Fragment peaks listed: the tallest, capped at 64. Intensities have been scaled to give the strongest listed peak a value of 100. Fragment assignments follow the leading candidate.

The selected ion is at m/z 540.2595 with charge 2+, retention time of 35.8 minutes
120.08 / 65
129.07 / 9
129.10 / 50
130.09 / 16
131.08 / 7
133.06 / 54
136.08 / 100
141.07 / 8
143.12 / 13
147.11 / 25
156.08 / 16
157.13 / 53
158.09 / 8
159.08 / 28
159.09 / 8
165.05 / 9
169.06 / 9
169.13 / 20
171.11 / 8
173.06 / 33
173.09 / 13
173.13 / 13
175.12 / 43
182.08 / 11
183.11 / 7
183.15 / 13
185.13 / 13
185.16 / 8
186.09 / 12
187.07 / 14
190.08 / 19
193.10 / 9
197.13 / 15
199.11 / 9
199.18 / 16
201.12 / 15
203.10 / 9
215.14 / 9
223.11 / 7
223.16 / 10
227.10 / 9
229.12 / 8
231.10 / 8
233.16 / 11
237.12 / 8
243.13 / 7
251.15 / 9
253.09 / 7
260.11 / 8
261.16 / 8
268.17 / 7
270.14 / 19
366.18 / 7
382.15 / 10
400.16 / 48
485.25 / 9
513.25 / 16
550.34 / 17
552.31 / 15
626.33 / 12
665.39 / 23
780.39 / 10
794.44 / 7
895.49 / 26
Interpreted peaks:
  133.06 y1 +N
  190.08 y2 +G
  400.16 b3 +FDH
  513.25 b4 +I
  626.33 b5 +L
  173.06 y2-17
  382.15 b3-18
  485.25 a4
  366.18 internal DHI
  120.08 Imm-F
  136.08 Imm-Y
Hits:
1. FDHILYTGN: 98%
Precursor mass error: -3.6 ppm
Matched intensity: 34%
Bonds covered: 5 of 8
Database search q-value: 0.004
Precursor neutral mass: 1078.504 Da
Termini: one end was not made by the enzyme
Residues the ladder does not order: F1-H3, Y6-T7

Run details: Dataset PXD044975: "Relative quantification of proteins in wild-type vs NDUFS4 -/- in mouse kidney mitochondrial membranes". Sample origin: Mus musculus. Recorded for this sample: material: kidney mitochondrial membranes; genotype: wild type; health: healthy; time: age 4-5 weeks. The protein sample was treated with trypsin for digestion. The spectra come from Q Exactive HF, and fragmentation was by HCD.